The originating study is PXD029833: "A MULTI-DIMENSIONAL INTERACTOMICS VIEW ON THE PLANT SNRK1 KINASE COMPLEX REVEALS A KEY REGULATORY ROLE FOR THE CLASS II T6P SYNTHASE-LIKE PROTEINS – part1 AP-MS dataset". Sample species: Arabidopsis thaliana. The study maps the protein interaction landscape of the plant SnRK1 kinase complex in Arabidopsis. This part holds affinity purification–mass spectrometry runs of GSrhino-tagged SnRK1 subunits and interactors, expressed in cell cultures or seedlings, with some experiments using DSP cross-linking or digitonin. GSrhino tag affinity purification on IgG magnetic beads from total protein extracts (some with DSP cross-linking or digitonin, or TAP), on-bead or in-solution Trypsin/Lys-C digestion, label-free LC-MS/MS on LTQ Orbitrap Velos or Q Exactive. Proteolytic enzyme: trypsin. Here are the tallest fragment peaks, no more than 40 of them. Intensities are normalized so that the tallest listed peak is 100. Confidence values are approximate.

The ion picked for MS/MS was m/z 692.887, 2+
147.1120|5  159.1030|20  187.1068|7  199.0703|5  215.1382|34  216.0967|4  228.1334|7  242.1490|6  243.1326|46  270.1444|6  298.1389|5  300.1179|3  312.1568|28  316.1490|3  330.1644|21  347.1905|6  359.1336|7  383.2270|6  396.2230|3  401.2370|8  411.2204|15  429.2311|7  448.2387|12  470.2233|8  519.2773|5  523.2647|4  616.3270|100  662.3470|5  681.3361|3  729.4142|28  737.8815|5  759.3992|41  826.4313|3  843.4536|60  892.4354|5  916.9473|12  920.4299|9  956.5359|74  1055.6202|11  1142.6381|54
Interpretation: LESVLNLPATAEK, probability 99%
PTMs: none
Monoisotopic mass: 1383.7609 Da
Explained intensity: 80%
Observed mass: 1383.759 Da
Order taken from the database: L1-E2, A11-E12
What each peak is:
147.1120|5(y1)  159.1030|20(?)  187.1068|7(internal SV)  199.0703|5(?)  215.1382|34(a2)  216.0967|4(?)  228.1334|7(internal LN)  242.1490|6(?)  243.1326|46(b2)  270.1444|6(internal PAT)  298.1389|5(internal ESV-H2O)  300.1179|3(?)  312.1568|28(b3-H2O)  316.1490|3(internal ESV)  330.1644|21(b3)  347.1905|6(y3)  359.1336|7(?)  383.2270|6(internal LPAT)  396.2230|3(internal NLPA)  401.2370|8(a4)  411.2204|15(b4-H2O)  429.2311|7(b4)  448.2387|12(y4)  470.2233|8(internal PATAE)  519.2773|5(y5)  523.2647|4(?)  616.3270|100(y6)  662.3470|5(?)  681.3361|3(?)  729.4142|28(y7)  737.8815|5(?)  759.3992|41(?)  826.4313|3(y8-NH3)  843.4536|60(y8)  892.4354|5(?)  916.9473|12(?)  920.4299|9(?)  956.5359|74(y9)  1055.6202|11(?)  1142.6381|54(y11)